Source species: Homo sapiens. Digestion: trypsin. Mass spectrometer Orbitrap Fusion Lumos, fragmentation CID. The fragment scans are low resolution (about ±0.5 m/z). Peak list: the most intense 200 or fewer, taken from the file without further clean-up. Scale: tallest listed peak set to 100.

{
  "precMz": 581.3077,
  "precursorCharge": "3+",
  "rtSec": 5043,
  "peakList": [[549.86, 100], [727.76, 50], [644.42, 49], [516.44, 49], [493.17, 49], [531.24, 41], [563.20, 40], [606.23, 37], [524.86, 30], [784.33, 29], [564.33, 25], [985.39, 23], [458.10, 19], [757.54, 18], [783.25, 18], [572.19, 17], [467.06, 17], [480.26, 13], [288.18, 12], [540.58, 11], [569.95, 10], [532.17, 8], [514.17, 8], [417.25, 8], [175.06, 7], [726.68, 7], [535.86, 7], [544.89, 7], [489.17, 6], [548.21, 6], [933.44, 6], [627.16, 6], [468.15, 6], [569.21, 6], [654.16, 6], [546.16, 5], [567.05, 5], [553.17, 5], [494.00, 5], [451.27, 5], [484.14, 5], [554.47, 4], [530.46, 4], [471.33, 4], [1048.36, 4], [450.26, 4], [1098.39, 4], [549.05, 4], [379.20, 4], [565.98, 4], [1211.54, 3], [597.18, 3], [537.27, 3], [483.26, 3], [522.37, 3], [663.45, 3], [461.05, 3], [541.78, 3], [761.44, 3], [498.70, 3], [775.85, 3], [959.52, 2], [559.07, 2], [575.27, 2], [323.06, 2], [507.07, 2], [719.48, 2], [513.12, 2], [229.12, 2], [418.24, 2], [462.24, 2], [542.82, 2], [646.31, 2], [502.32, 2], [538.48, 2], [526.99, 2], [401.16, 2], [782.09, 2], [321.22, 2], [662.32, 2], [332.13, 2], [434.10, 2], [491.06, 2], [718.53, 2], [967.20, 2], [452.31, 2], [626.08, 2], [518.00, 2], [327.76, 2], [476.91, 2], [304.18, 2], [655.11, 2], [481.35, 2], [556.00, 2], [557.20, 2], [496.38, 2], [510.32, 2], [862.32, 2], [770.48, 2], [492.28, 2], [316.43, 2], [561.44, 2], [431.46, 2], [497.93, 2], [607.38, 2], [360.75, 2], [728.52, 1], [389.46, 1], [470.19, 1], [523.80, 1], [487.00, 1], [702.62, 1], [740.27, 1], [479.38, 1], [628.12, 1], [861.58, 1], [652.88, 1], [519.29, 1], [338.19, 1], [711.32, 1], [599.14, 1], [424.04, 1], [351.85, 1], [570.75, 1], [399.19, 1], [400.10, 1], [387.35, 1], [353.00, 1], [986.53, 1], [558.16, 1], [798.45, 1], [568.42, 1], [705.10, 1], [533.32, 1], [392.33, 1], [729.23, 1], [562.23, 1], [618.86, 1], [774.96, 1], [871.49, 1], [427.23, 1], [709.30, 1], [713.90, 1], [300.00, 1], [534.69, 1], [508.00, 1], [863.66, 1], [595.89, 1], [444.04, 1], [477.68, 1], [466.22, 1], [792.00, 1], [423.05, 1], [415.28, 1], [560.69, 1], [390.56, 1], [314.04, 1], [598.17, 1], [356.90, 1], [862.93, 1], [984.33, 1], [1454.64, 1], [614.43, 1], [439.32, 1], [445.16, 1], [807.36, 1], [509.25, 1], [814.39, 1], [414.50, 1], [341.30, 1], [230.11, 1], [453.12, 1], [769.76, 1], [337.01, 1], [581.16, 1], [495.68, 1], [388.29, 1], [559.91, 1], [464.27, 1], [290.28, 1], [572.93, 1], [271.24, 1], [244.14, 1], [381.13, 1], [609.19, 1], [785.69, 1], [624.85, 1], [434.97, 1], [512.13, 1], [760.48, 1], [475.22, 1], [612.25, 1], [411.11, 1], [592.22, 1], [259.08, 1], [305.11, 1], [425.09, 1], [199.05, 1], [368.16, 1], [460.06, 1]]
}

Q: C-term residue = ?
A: Arginine, i.e. R.

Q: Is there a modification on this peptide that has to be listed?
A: Modified: yes (a TMTpro tag on the N-terminus and oxidation on W5).

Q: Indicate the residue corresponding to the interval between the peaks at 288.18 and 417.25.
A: Here the gap is 129.07, a match for glutamate (E) with its residue mass of 129.04.

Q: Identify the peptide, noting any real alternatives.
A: [TMTpro]-GYEEW[Oxidation]LLNEIR
How sure: 0.90

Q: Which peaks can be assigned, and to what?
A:
| m/z | ion |
|---|---|
| 175.06 | y1 |
| 288.18 | y2 |
| 417.25 | y3 |
| 531.24 | y4 |
| 644.42 | y5 |
| 757.54 | y6 |
| 379.20 | y6 2+ |
| 959.52 | y7 |
| 480.26 | y7 2+ |
| 544.89 | y8 2+ |
| 783.25 | b4 |
| 985.39 | b5 |
| 493.17 | b5 2+ |
| 1098.39 | b6 |
| 549.86 | b6 2+ |
| 1211.54 | b7 |
| 606.23 | b7 2+ |
| 663.45 | b8 2+ |
| 727.76 | b9 2+ |
| 784.33 | b10 2+ |
| 514.17 | y4-NH3 |
| 540.58 | b6-H2O 2+ |
| 418.24 | y3 M+1 |
| 532.17 | y4 M+1 |
| 986.53 | b5 M+1 |